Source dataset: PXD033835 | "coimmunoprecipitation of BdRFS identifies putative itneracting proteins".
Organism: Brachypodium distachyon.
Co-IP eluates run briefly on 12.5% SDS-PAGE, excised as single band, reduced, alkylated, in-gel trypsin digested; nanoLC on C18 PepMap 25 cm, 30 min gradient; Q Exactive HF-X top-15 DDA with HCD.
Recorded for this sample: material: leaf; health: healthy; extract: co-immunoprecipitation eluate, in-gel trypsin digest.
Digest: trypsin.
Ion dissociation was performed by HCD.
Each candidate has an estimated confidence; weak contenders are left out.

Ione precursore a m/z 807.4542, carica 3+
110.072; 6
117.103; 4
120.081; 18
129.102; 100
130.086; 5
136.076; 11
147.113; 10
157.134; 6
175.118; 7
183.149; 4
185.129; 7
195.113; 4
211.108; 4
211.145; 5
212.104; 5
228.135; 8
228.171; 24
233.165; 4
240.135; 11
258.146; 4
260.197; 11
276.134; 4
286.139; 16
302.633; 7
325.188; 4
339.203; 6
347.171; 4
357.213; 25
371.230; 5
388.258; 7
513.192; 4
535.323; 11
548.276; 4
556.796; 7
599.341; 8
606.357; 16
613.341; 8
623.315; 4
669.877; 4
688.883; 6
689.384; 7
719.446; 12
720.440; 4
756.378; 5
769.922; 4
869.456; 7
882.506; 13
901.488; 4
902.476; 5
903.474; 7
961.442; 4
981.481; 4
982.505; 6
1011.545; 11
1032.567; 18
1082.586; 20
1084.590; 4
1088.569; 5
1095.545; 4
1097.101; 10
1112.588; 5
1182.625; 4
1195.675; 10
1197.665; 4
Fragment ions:
  120.08 Imm-F
  129.10 y1-H2O
  130.09 y1-NH3
  136.08 Imm-Y
  147.11 y1
  157.13 internal-LA-CO
  185.13 internal-LA
  211.15 b2-NH3
  212.10 internal-PN
  228.14 internal-NI
  228.17 b2
  240.14 internal-KE-H2O
  258.15 internal-KE
  260.20 y2
  276.13 internal-FQ
  325.19 internal-PNI
  339.20 b3-H2O
  347.17 internal-AFQ
  357.21 b3
  371.23 y3-NH3
  388.26 y3
  535.32 y4
  548.28 b9-NH3++
  556.80 b9++
  606.36 y5
  613.34 b10++
  669.88 b11++
  719.45 y6
  756.38 internal-PYRQPN
  769.92 b13++
  882.51 y7
  901.49 b7
  1011.55 y8
  1032.57 y17++
  1082.59 y9
  1084.59 a9
  1088.57 y18-NH3++
  1095.55 b9-NH3
  1097.10 y18++
  1112.59 b9
  1195.68 y10
Rank 1: VKEPYRQPNILAEYIAFQLK, almost certain, 99%
Mods: none | Formula: C114H178N28O30 | Explained intensity: 78% | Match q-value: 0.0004 | Neutral mass: 2419.341 Da